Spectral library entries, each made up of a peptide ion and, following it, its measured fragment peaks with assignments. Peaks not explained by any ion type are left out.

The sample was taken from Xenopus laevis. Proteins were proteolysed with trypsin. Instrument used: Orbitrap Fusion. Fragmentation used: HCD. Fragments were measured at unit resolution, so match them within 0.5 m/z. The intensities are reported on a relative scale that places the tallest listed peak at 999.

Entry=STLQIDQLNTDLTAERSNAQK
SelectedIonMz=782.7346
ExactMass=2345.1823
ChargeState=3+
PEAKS
902.61 | 999 y16^2
959.16 | 915 y17^2
284.19 | 565 b3-H2O
724.49 | 338 y13^2
1023.14 | 233 y18^2
189.11 | 192 b2
430.16 | 186 b4
147.11 | 182 y1
129.10 | 170 y1-H2O
161.07 | 155 a2
893.61 | 154 y16-H2O^2
667.32 | 144 y12^2
1117.44 | 140 y10
275.18 | 135 y2
1232.47 | 135 y11
1333.50 | 134 y12
1447.55 | 127 y13
1448.50 | 125 y13 iso1
443.22 | 124 y4-NH3
1118.41 | 115 y10 iso1
1233.42 | 108 y11 iso1
658.56 | 89 y12-H2O^2 or b6
617.01 | 88 y11^2
559.36 | 84 y10^2
//
Confidence: almost certain, 99%